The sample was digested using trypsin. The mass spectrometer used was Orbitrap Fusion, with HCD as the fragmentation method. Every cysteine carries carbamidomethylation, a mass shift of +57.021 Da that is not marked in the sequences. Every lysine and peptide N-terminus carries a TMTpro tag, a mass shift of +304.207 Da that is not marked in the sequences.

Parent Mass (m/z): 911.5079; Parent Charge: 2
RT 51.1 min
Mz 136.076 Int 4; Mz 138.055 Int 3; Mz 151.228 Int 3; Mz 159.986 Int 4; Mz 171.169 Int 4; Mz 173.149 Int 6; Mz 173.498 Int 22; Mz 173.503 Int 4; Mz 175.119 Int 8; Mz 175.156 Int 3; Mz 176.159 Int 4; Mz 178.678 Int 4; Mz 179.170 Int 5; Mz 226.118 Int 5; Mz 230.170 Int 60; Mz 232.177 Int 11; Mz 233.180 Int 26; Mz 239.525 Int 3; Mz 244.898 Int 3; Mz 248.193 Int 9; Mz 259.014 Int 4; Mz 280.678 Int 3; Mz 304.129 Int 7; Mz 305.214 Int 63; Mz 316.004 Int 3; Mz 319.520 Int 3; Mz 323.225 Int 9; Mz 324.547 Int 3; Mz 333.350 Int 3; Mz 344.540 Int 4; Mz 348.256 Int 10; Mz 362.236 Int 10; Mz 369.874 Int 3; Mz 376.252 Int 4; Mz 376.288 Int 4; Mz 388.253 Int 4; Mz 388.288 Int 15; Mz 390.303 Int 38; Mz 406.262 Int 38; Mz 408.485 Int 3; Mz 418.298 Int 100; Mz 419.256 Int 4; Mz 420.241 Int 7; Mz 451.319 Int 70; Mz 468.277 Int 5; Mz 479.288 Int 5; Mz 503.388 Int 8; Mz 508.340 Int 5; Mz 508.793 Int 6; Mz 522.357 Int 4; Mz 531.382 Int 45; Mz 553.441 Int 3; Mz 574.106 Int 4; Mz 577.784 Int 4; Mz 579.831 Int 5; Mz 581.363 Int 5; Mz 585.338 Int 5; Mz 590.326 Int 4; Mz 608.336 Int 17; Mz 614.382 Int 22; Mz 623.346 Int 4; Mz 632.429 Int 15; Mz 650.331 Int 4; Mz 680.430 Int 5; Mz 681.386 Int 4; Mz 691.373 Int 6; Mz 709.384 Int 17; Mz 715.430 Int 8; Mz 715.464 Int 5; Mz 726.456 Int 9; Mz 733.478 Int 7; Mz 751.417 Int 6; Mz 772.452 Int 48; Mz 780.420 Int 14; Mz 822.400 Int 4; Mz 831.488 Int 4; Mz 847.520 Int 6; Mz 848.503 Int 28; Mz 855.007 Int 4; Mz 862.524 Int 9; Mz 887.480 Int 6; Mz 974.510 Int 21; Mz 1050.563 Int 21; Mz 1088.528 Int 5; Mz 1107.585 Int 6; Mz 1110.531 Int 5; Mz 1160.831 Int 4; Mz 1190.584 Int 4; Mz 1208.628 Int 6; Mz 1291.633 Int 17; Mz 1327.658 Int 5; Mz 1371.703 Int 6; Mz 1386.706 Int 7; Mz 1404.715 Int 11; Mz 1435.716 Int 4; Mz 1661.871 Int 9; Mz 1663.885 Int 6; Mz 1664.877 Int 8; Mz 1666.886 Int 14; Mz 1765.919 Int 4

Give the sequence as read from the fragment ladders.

The precursor's neutral mass is 1821.001 Da, given m/z 911.5079 and charge 2+.

With water plus a proton (19.018) as the starting point, the y ladder from the C-terminus reads:
y1 451.319: +432.301 = K(+304.21)
y2 614.382: +163.063 = Y
y3 715.430: +101.048 = T
y4 772.452: +57.022 = G
y5 887.480: +115.028 = D
y6 974.510: +87.030 = S
y8 1190.584: +216.074 = a gap that could be D + T, or E + S
y9 1291.633: +101.049 = T
y10 1404.715: +113.082 = L/I
Delta (MH+ - last y): 417.29 = L/I with the terminal +304.21

b series, read from the N-terminus, starting from a proton (1.007):
b1 418.298: +417.291 = L/I with the terminal +304.21
b2 531.382: +113.084 = L/I
b3 632.429: +101.047 = T
b4 733.478: +101.049 = T
b5 848.503: +115.025 = D
b7 1050.563: +202.060 = a gap that could be A + M, or D + S
b8 1107.585: +57.022 = G
b9 1208.628: +101.043 = T
b10 1371.703: +163.075 = Y
Beyond the last b ion, up to the whole peptide (MH+, less water): 432.29 = K(+304.21)

Sequence matched: LITTDSDGTYK (theoretical mass 1821.002 Da). The steps do not tell L from I, so the letters chosen there are not shown by the ladders.

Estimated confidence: 99%
Peak annotations: 451.319 = y1 | 614.382 = y2 | 715.430 = y3 | 772.452 = y4 | 887.480 = y5 | 974.510 = y6 | 1190.584 = y8 | 1291.633 = y9 | 1404.715 = y10 | 418.298 = b1 | 531.382 = b2 | 632.429 = b3 | 733.478 = b4 | 848.503 = b5 | 1050.563 = b7 | 1107.585 = b8 | 1208.628 = b9 | 1371.703 = b10 | 1386.706 = y10-18 | 715.464 = b4-18 | 390.303 = a1 | 503.388 = a2 | 136.076 = Imm-Y | 305.214 = whole tag